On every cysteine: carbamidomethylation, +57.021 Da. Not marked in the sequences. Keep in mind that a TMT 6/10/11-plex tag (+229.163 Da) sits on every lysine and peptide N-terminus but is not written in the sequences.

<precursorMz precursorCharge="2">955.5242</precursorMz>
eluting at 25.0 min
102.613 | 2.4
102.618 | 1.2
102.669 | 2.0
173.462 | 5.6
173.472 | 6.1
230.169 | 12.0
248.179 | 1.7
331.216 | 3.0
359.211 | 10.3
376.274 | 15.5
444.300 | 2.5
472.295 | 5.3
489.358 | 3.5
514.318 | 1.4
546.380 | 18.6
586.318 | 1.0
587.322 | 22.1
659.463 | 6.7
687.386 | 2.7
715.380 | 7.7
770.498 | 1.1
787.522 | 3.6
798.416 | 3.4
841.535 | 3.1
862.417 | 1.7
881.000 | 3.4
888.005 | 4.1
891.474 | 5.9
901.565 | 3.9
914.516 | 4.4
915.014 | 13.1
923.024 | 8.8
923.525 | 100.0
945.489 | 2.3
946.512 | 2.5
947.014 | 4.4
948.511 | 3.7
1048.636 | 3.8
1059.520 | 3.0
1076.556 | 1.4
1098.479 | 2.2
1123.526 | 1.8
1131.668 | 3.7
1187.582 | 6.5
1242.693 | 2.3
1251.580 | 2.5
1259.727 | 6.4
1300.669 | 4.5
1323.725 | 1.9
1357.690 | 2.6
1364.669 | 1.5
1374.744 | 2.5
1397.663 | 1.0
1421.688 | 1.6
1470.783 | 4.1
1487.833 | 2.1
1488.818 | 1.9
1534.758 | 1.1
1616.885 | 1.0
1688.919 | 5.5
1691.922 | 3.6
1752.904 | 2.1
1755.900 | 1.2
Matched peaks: 376.274 -> y1 +K | 489.358 -> y2 +I | 546.380 -> y3 +G | 659.463 -> y4 +I | 787.522 -> y5 +Q | 901.565 -> y6 +N | 1048.636 -> y7 +F | 1323.725 -> y9 +QM[+15.9949] | 359.211 -> b1 +E | 472.295 -> b2 +I | 587.322 -> b3 +D | 715.380 -> b4 +Q | 862.417 -> b5 +M[+15.9949] | 1123.526 -> b7 +FN | 1251.580 -> b8 +Q | 1364.669 -> b9 +I | 1421.688 -> b10 +G | 770.498 -> y5-NH3 | 1131.668 -> y8-CH4SO | 1259.727 -> y9-CH4SO | 1487.833 -> y11-CH4SO | 798.416 -> b5-CH4SO | 945.489 -> b6-CH4SO | 1187.582 -> b8-CH4SO | 1300.669 -> b9-CH4SO | 1357.690 -> b10-CH4SO | 1470.783 -> b11-CH4SO | 331.216 -> a1 | 444.300 -> a2 | 687.386 -> a4 | 923.525 -> parent-CH4SO 2+ | 946.512 -> parent-H2O 2+ | 947.014 -> parent-NH3 2+ | 230.169 -> whole tag
Proposed peptide: EIDQM[+15.9949]FNQIGIK
Probability: 99%
Mods: oxidation on M5 | Protein match: Succinate dehydrogenase [ubiquinone] flavoprotein subunit, mitochondrial (CTHT_0057970, G0SCP6) | Residues: 543-554 | Organism: Chaetomium thermophilum | Measured neutral mass: 1909.034 Da

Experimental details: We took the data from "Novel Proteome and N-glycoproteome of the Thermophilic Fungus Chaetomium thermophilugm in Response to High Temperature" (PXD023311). The sample analysed here came from Thermochaetoides thermophila. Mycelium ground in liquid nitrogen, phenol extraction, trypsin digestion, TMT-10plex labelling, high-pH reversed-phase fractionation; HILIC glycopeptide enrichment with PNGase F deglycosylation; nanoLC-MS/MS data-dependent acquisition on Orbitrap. Experimental condition: strain: CGMCC 3.17990; material: mycelium; medium: CCM medium; time: 3 days growth; temperature: 30, 50 and 55 °C mixed in one TMT set; fraction: 2. Enzyme: trypsin. MS/MS on Q Exactive Plus, fragmentation by HCD.